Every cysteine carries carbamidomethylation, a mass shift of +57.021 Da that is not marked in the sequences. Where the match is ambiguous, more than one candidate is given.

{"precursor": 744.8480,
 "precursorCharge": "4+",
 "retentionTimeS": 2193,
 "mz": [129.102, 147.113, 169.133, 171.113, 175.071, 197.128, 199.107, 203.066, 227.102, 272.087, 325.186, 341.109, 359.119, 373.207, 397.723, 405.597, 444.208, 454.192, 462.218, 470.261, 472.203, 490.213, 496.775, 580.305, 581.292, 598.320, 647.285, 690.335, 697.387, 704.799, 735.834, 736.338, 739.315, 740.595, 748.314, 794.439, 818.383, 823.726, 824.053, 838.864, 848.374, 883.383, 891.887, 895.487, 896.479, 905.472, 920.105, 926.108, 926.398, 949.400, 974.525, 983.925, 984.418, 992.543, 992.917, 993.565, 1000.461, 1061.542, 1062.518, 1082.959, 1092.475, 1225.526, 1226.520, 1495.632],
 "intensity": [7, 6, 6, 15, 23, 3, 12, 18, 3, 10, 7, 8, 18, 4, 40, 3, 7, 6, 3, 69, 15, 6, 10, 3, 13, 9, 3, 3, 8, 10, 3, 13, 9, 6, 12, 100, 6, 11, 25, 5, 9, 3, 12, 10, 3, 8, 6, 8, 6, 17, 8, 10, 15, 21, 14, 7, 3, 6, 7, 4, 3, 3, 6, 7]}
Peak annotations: 147.113 is y1 +K, 373.207 is y3 +PE, 470.261 is y4 +P, 598.320 is y5 +Q, 697.387 is y6 +V, 794.439 is y7 +P, 397.723 is y7^2, 895.487 is y8 +T, 992.543 is y9 +P, 496.775 is y9^2, 690.335 is y13^2, 203.066 is b2 +DS, 490.213 is b5 +SSL, 1225.526 is b12, 891.887 is b17^2, 949.400 is b18^2 +D, 992.917 is b19^2 +S, 129.102 is y1-H2O, 580.305 is y5-H2O, 581.292 is y5-NH3, 974.525 is y9-H2O, 272.087 is b3-H2O, 359.119 is b4-H2O, 472.203 is b5-H2O, 883.383 is b17-NH3^2, 983.925 is b19-H2O^2, 984.418 is b19-NH3^2, 1082.959 is b21-H2O^2, 175.071 is a2, 462.218 is a5, 740.595 is precursor-NH3^4, 169.133 is internal-PV-CO, 171.113 is internal-GL, 197.128 is internal-PV, 199.107 is internal-PT, 227.102 is internal-PE, 325.186 is internal-PVQ
Peptide candidates:
1. DSSSLPSHN(deam)GLEKEDGQDSPTPVQPPEK (near certain, 98%)
PTMs: deamidation on N9
Mass error: -0.1 ppm
Matched intensity: 72%
Organism: Homo sapiens
Precursor neutral mass: 2975.363 Da
Order not shown by the fragments: D1-S2, S3-L5, P6-E12, K13-D15, G16-Q17, P26-E27

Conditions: The analysed material came from Homo sapiens. Ions fragmented via HCD.